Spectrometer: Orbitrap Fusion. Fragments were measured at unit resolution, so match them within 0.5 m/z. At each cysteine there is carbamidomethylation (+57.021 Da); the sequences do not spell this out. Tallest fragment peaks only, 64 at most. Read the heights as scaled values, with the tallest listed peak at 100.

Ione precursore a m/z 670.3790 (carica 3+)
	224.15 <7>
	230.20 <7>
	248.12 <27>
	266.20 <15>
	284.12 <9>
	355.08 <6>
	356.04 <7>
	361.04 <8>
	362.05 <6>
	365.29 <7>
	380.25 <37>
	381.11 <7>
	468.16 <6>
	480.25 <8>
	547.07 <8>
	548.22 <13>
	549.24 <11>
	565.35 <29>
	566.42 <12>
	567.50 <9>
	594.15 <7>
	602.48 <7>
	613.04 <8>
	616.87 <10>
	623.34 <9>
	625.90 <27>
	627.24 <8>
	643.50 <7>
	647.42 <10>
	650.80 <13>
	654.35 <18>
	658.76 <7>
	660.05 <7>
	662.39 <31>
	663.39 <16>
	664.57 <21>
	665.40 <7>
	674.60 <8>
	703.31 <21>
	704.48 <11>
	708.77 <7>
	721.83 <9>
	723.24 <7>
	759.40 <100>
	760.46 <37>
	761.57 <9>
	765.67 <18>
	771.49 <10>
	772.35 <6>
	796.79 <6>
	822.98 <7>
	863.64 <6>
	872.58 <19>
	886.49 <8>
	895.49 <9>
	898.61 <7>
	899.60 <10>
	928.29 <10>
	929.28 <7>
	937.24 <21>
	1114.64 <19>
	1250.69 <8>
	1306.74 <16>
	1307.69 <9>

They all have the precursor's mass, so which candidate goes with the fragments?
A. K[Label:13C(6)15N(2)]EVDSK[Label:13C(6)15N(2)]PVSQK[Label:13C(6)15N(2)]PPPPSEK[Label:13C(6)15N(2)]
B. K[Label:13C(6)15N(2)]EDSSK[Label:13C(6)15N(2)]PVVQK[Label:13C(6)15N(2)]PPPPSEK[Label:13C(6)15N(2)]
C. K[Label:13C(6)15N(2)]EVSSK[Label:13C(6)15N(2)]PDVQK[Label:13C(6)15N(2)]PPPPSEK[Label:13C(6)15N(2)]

Result: A, K[Label:13C(6)15N(2)]EVDSK[Label:13C(6)15N(2)]PVSQK[Label:13C(6)15N(2)]PPPPSEK[Label:13C(6)15N(2)]. Count the b and y ions that match: 28 for A, 20 for B and 21 for C.

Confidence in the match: very high
Assigned peaks: {"248.12": "b2-H2O", "266.20": "b2", "284.12": "y2", "365.29": "b3", "380.25": "y7^2", "468.16": "y4", "480.25": "b4", "565.35": "y5", "566.42": "y5+i", "616.87": "b11-H2O^2", "625.90": "b11^2", "654.35": "y12^2", "662.39": "y6", "663.39": "y6+i", "664.57": "precursor-H2O^3", "674.60": "b12^2", "703.31": "b6", "704.48": "b6+i", "721.83": "y13^2", "759.40": "y7", "760.46": "y7+i", "765.67": "y14^2", "771.49": "b14^2", "822.98": "y15^2", "872.58": "y16^2", "895.49": "y8", "899.60": "b8", "928.29": "b17^2 or y17-H2O^2", "937.24": "y17^2", "1114.64": "b10", "1250.69": "b11", "1306.74": "y12", "1307.69": "y12+i"}